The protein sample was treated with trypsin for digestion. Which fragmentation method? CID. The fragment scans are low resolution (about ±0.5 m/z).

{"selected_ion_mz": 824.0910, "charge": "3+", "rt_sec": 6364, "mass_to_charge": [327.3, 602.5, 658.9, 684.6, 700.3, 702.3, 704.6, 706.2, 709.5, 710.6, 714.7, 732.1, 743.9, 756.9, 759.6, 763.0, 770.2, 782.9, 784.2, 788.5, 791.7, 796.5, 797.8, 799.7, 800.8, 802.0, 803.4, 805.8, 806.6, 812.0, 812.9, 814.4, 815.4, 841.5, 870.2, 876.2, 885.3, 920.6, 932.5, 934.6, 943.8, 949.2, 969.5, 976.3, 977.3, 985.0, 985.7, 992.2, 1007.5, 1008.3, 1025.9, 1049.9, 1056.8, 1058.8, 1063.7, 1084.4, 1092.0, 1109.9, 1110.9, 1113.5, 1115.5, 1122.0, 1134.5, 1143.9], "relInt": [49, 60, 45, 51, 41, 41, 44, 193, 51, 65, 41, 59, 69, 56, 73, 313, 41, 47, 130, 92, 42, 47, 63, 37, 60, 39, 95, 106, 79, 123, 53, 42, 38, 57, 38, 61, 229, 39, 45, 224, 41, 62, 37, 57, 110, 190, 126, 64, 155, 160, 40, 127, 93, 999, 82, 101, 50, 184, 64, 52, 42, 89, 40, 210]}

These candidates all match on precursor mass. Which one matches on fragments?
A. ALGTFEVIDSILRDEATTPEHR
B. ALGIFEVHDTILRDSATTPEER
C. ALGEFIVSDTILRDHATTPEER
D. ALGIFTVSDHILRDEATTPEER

D: ALGIFTVSDHILRDEATTPEER. b and y ions that find a matching peak: 3 for A, 10 for B, 10 for C and 18 for D.

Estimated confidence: very high
Ion assignments:
1058.8  y18²⁺
763.0  y20³⁺
885.3  y15²⁺
934.6  y16²⁺
1143.9  y20²⁺
706.2  y18³⁺ or y12-H2O²⁺
985.0  y17²⁺
784.2  y13²⁺
1084.4  b20²⁺
803.4  y7
841.5  y14²⁺
658.9  y11²⁺
932.5  y8
920.6  b17²⁺